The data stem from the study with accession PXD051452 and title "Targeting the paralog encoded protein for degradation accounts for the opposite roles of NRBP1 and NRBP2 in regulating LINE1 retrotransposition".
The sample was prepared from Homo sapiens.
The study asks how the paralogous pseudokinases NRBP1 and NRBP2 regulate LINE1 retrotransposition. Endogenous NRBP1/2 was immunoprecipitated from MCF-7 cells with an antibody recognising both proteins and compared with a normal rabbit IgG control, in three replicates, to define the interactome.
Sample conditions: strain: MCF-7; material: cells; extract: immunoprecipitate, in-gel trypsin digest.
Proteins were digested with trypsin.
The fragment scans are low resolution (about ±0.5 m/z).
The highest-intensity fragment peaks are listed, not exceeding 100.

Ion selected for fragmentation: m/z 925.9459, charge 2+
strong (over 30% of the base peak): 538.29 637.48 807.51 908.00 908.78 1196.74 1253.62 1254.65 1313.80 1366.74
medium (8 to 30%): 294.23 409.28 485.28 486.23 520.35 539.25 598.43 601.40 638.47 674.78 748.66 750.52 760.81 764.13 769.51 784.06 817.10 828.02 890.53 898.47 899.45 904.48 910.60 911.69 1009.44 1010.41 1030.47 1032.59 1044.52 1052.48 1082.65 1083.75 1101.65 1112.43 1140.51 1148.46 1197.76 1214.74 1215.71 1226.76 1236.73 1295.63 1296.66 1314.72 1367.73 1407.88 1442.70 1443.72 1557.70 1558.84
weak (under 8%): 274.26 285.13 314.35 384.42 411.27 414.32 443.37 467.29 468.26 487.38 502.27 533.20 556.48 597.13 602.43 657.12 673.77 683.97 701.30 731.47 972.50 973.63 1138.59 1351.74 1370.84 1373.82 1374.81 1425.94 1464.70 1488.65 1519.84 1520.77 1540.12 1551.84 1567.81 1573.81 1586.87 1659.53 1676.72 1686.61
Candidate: (+42.01)-LEAELGNM(+15.99)QGLVEDFK (80%)
Assignments: 285.13 -> b(2); 294.23 -> y(2); 409.28 -> y(3); 467.29 -> b(4)-18; 485.28 -> b(4); 486.23 -> b(4) iso1; 520.35 -> y(4)-18; 538.29 -> y(4); 539.25 -> y(4) iso1; 598.43 -> b(5); 637.48 -> y(5); 638.47 -> y(5) iso1; 683.97 -> y(12)(2+); 748.66 -> y(13)(2+); 750.52 -> y(6); 769.51 -> b(7); 784.06 -> y(14)(2+); 807.51 -> y(7); 898.47 -> b(8)-18; 899.45 -> b(8)-17; 1044.52 -> b(9); 1082.65 -> y(9); 1083.75 -> y(9) iso1; 1101.65 -> b(10); 1196.74 -> y(10); 1197.76 -> y(10) iso1; 1214.74 -> b(11); 1215.71 -> b(11) iso1; 1253.62 -> y(11); 1254.65 -> y(11) iso1; 1295.63 -> b(12)-18; 1296.66 -> b(12)-17; 1313.80 -> b(12); 1314.72 -> b(12) iso1; 1366.74 -> y(12); 1367.73 -> y(12) iso1; 1442.70 -> b(13); 1443.72 -> b(13) iso1; 1557.70 -> b(14)